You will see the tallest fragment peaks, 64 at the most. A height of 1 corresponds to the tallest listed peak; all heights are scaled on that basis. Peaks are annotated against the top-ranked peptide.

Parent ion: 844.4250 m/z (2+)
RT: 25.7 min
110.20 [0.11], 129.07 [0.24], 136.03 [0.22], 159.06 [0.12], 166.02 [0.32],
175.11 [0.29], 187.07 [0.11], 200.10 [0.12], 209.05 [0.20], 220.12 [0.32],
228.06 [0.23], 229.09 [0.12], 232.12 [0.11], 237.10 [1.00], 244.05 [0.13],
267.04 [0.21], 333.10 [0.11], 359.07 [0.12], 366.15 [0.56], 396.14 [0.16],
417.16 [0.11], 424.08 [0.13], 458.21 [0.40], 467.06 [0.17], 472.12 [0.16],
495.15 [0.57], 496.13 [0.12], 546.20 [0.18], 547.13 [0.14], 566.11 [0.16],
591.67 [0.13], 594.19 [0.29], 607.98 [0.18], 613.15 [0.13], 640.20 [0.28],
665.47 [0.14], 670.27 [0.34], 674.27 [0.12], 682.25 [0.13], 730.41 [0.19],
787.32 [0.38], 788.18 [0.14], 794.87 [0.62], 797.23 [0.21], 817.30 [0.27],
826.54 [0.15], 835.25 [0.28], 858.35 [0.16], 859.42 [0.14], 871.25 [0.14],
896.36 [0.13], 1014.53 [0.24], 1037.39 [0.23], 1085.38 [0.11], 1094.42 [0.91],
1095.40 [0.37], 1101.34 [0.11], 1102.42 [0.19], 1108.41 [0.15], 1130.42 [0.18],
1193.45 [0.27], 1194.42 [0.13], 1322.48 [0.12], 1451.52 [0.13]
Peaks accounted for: y(1) 175.11; y(2) 232.12; y(4) 458.21; y(6) 670.27; y(7) 817.30; y(9) 1037.39; y(10) 1094.42; y(11) 1193.45; y(12) 1322.48; y(13) 1451.52; y(14)^2+ 794.87; b(2) 237.10; b(3) 366.15; b(4) 495.15; b(5) 594.19; b(8) 871.25; a(2) 209.05; a(4) 467.06; a(5) 566.11; precursor-18^2+ 835.25; immonium H 110.20; immonium Y 136.03; b(4) M+1 496.13; y(10) M+1 1095.40; y(11) M+1 1194.42
Best candidate: VHEEVGGYFPDLLGR
Confidence: very high, 99%
Close rivals: nothing close
Calculated monoisotopic mass: 1686.8366 Da
Mass error: -0.7 ppm
Share of listed intensity explained: 55%
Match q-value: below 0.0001
Protein match: Uncharacterized protein, isoform B (Dmel\CG10600, B7YZX6)
Taxon: Drosophila melanogaster
Order not shown by the fragments: G7-Y8, P10-D11

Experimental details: The study's record names Drosophila melanogaster and Homo sapiens. The sample: strain: S2. The digesting enzyme was trypsin. Measurements were performed with Orbitrap Fusion as the instrument. The fragment scans are low resolution (about ±0.5 m/z).